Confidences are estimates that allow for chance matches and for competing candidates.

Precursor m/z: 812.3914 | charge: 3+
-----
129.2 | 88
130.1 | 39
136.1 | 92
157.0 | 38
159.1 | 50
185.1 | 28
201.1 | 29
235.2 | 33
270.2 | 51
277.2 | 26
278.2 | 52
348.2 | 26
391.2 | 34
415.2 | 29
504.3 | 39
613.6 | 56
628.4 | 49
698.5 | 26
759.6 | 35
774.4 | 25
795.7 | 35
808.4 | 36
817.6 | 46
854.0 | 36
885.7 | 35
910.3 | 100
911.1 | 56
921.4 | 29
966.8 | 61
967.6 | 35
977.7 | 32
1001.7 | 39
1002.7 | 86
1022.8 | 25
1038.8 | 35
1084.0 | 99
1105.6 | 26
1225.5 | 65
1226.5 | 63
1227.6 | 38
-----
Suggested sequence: GVIYALWDYEPQHDDELLMK
Probability: 99%
Modified residues: none
Chemical formula: C112H163N25O34S
Theoretical neutral mass: 2434.1515 Da
Share of listed intensity explained: 48%
Residues the ladder does not order: G1-V2, Y4-L6, W7-D8, Y9-E10, P11-L17, M19-K20
Peak identities:
| m/z | ion |
|---|---|
| 129.2 | a2 or y1-H2O |
| 136.1 | imm(Y) |
| 157.0 | b2 |
| 159.1 | imm(W) |
| 270.2 | b3 |
| 278.2 | y2 |
| 391.2 | y3 |
| 415.2 | b4-H2O |
| 504.3 | y4 or b5 |
| 613.6 | y10²⁺ |
| 759.6 | y12²⁺ |
| 910.3 | y14²⁺ |
| 966.8 | y15²⁺ or b16²⁺ |
| 1022.8 | b17²⁺ |
| 1225.5 | y10 |
| 1226.5 | y10 isotope |

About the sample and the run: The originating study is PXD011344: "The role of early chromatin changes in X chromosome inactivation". Sampled organism(s): Mus musculus. Sample conditions: strain: TX1072 female embryonic stem cell line or derived clone; material: embryonic stem cell nuclear extract; extract: anti-FLAG immunoprecipitation, on-bead digest. The digesting enzyme was trypsin. Acquired on Orbitrap Fusion with HCD. MS2 resolution: low (0.5 m/z tolerance).